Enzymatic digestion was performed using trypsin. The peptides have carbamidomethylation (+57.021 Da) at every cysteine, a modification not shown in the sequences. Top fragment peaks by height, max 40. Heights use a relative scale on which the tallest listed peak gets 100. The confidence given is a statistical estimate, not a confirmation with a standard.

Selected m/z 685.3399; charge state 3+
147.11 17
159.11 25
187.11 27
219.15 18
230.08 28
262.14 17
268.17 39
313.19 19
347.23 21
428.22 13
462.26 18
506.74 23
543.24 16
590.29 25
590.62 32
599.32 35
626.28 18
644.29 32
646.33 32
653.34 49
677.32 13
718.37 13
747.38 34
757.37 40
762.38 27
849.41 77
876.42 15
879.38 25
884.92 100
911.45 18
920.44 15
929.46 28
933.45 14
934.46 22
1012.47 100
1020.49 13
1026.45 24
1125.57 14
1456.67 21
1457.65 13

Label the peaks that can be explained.
1012.47  y8
884.92  y15^2+
849.41  y7
268.17  b3-H2O
599.32  y5
644.29  int. PSKDDT
929.46  b9
187.11  b2
762.38  y6
159.11  a2
506.74  y8^2+
934.46  y16^2+
347.23  y3
1456.67  y12
313.19  int. PSK
462.26  y4
911.45  b9-H2O
147.11  y1
543.24  int. PSKDD
876.42  y15-NH3^2+
1125.57  y9
428.22  int. PSKD

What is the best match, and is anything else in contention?
VSVPSKDDTIYSYHDSIK
Confidence in the match: 99%
Also possible: n/a
Likely co-fragmented peptide: VFTSWTGGGAAASR/2 at m/z 684.34, with y8 646.33, y9 747.38, y10 933.45, y11 1020.49